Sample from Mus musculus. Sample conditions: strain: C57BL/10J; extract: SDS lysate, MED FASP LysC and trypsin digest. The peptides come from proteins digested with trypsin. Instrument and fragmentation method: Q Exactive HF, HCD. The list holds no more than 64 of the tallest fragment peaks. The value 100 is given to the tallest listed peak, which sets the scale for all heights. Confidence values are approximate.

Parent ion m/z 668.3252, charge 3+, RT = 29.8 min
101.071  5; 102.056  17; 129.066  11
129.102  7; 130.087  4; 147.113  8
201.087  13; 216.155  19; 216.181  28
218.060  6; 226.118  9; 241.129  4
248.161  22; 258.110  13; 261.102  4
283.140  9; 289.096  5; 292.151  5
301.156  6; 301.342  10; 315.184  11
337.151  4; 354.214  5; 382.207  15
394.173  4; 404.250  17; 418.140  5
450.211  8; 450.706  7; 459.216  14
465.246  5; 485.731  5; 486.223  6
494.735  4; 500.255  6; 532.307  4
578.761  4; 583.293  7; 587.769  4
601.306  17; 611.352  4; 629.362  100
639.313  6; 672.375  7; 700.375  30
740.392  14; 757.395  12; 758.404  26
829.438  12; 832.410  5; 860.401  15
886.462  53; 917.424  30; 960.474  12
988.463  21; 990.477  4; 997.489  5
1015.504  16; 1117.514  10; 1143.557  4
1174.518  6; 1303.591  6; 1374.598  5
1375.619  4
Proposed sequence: TRQNTVGCGAEGAEPQGVTK [99%]
Modifications: none; Calculated monoisotopic mass: 2001.9538 Da; Mass error: -0.0 ppm; Share of listed intensity explained: 87%; Bond coverage: 15 of 19; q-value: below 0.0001; Species: Mus musculus; Order taken from the database: T1-N4, G17-V18
Annotation:
101.071  5 = immonium Q; 102.056  17 = immonium E; 129.066  11 = int GA
129.102  7 = y1-H2O; 130.087  4 = y1-NH3; 147.113  8 = y1
201.087  13 = int AE; 216.155  19 = ?; 216.181  28 = ?
218.060  6 = int GCG; 226.118  9 = int PQ; 241.129  4 = b2-NH3
248.161  22 = y2; 258.110  13 = int GAE; 261.102  4 = ?
283.140  9 = int PQG; 289.096  5 = int GCGA; 292.151  5 = b5-H2O^2+
301.156  6 = b5^2+; 301.342  10 = ?; 315.184  11 = y6^2+
337.151  4 = ?; 354.214  5 = ?; 382.207  15 = int PQGV
394.173  4 = ?; 404.250  17 = y4; 418.140  5 = ?
450.211  8 = b9-H2O^2+; 450.706  7 = b9-NH3^2+; 459.216  14 = b9^2+
465.246  5 = ?; 485.731  5 = b10-H2O^2+; 486.223  6 = b10-NH3^2+
494.735  4 = b10^2+; 500.255  6 = b4; 532.307  4 = y5
578.761  4 = b12-H2O^2+; 583.293  7 = b5-H2O; 587.769  4 = b12^2+
601.306  17 = b5; 611.352  4 = y6-H2O; 629.362  100 = y6
639.313  6 = ?; 672.375  7 = a6; 700.375  30 = b6
740.392  14 = y7-H2O; 757.395  12 = b7; 758.404  26 = y7
829.438  12 = y8; 832.410  5 = a8; 860.401  15 = b8
886.462  53 = y9; 917.424  30 = b9; 960.474  12 = a10
988.463  21 = b10; 990.477  4 = ?; 997.489  5 = y10-H2O
1015.504  16 = y10; 1117.514  10 = b11; 1143.557  4 = y12
1174.518  6 = b12; 1303.591  6 = y14; 1374.598  5 = b14
1375.619  4 = ?